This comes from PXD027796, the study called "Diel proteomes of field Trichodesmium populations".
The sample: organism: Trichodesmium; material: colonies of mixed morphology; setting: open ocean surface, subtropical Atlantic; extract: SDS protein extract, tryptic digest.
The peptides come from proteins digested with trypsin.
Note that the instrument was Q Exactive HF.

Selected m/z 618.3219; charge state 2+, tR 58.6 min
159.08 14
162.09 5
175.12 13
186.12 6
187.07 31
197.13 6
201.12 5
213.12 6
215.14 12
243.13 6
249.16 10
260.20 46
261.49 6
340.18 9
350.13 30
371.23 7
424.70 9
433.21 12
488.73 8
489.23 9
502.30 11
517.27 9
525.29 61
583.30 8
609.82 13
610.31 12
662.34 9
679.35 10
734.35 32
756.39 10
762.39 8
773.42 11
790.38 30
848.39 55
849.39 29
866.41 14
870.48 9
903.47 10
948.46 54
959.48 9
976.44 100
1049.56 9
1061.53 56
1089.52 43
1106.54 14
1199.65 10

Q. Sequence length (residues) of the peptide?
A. The peptide is 10 residues long.

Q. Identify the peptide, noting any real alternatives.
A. ADYIRDNQIK, very strong, 98%

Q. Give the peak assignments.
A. 260.20: y2 | 502.30: y4 | 773.42: y6 | 1049.56: y8 | 525.29: y8 2+ | 187.07: b2 | 350.13: b3 | 734.35: b6 | 848.39: b7 | 424.70: b7 2+ | 976.44: b8 | 488.73: b8 2+ | 1089.52: b9 | 371.23: y3-NH3 | 756.39: y6-NH3 | 159.08: a2 | 1061.53: a9 | 489.23: b8 2+ iso1

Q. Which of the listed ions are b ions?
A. b2, b3, b6, b7, b8 and b9.